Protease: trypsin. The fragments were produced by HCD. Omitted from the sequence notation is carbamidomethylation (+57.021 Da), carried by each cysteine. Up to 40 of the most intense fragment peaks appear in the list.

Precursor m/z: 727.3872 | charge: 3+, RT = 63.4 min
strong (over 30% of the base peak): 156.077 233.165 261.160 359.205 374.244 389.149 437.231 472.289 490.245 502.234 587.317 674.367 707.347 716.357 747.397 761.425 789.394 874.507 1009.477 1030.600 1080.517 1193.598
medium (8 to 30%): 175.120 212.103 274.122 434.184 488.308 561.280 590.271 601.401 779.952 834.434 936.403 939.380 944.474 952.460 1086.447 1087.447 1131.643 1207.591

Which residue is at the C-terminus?
That is lysine (K).

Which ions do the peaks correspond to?
* 488.31 = y4
* 601.40 = y5 +L
* 761.43 = y6 +C
* 874.51 = y7 +I
* 1030.60 = y9 +GV
* 1131.64 = y10 +T
* 437.23 = b3 +IWH
* 747.40 = b6 +PNV
* 834.43 = b7 +S
* 1207.59 = b11
* 389.15 = internal CLD
* 502.23 = internal ICLD

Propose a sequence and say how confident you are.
{"IWHPNVSSQTGVICLDILK": "90%"}
Apparently also in the isolation window: GAEHGIDSDGFFDLEDLPSR [z=3] - y1 175.12, y3 359.21, y4 472.29, y5 587.32, y6 716.36, b10 939.38, y8 944.47, b11 1086.45